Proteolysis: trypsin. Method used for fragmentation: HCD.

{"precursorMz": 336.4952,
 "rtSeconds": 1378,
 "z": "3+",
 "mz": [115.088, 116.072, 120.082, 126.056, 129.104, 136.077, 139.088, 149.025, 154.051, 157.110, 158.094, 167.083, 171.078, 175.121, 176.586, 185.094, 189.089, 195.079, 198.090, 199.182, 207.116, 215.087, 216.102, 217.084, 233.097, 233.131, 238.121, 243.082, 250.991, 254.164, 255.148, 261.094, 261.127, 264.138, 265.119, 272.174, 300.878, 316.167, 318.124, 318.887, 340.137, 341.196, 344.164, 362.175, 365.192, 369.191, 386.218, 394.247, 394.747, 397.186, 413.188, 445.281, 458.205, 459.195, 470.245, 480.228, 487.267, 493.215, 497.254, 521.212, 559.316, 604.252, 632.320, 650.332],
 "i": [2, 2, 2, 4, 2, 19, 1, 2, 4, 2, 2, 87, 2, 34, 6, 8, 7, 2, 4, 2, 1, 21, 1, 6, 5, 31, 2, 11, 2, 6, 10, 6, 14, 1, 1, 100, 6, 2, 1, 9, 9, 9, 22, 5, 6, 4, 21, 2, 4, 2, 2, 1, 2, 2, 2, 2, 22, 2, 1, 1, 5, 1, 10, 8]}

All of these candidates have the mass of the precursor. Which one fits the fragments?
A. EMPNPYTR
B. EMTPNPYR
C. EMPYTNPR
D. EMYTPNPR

Answer: C (EMPYTNPR). Matched b and y ion counts: 3 for A, 3 for B, 7 for C and 4 for D.

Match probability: 0.99
Assigned peaks: 136.077 immonium Y | 157.110 y1-18 | 158.094 y1-17 | 175.121 y1 | 198.090 int. TN-18 | 216.102 int. TN | 233.097 a2 | 233.131 int. PY-28 | 243.082 b2-18 | 254.164 y2-18 | 255.148 y2-17 | 261.094 b2 | 261.127 int. PY | 265.119 int. YT | 272.174 y2 | 340.137 b3-18 | 344.164 int. PYT-18 | 362.175 int. PYT | 365.192 y6-18^2+ | 369.191 y3-17 | 386.218 y3 | 470.245 y4-17 | 487.267 y4 | 493.215 a4 | 521.212 b4 | 604.252 b5-18 | 632.320 y5-18 | 650.332 y5